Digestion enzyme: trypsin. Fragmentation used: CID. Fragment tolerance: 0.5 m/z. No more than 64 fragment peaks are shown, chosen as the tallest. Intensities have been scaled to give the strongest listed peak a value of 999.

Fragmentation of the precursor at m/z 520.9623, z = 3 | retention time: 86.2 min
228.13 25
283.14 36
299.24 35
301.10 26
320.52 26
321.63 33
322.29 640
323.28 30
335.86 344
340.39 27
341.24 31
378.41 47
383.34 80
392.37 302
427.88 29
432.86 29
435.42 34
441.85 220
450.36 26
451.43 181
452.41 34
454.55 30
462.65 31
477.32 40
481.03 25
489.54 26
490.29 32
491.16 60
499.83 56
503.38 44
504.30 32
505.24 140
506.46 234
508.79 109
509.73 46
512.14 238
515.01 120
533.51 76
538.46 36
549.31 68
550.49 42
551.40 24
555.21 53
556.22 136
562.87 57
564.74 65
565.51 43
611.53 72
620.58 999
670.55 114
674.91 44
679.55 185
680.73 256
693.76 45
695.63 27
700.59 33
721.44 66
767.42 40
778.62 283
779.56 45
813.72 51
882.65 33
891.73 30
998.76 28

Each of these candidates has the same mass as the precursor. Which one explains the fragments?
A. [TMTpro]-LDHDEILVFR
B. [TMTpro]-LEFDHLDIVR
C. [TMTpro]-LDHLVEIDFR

Answer: C

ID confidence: near certain
Fragment annotation: 322.29 y2 | 335.86 b3^2 | 340.39 y5^2 | 392.37 b4^2 | 441.85 b5^2 | 515.01 y8^2 | 620.58 b8^2 | 670.55 b3 | 679.55 y5 | 778.62 y6 | 779.56 y6 13C | 882.65 b5 | 891.73 y7